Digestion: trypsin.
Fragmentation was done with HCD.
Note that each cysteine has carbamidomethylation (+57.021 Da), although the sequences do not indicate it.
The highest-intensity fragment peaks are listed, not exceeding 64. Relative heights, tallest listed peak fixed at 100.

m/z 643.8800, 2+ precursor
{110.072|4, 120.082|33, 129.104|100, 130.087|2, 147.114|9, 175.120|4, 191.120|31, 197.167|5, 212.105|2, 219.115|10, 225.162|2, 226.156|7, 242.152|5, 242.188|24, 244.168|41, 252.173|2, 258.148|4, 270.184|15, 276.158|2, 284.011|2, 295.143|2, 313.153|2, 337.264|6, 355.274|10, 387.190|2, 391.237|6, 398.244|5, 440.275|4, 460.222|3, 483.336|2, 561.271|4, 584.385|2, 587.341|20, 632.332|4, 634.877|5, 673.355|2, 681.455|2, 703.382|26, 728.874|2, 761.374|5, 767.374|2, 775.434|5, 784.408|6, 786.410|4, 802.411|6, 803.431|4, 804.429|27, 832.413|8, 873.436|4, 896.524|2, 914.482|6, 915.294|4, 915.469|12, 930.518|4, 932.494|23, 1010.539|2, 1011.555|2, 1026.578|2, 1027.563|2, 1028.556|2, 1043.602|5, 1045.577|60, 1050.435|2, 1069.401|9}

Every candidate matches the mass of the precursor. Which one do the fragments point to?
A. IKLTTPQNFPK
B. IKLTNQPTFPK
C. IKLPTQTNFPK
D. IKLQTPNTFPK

Answer: D
The matched b and y ions number 10 for A, 11 for B, 10 for C and 15 for D.

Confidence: near certain
Assignments: 120.082: imm(F) | 129.104: y1-18 | 130.087: y1-17 | 147.114: y1 | 212.105: PN internal | 225.162: b2-17 | 226.156: y2-18 | 242.152: LQ internal | 242.188: b2 | 244.168: y2 | 295.143: TPN-18 internal | 313.153: TPN internal | 337.264: b3-18 | 355.274: b3 | 391.237: y3 | 398.244: b7^2 | 460.222: PNTF internal | 483.336: b4 | 584.385: b5 | 587.341: y10^2 | 634.877: precursor-18^2 | 703.382: y6 | 804.429: y7 | 896.524: b8 | 914.482: y8-18 | 915.469: y8-17 | 932.494: y8 | 1026.578: b9-17 | 1027.563: y9-18 | 1028.556: y9-17 | 1043.602: b9 | 1045.577: y9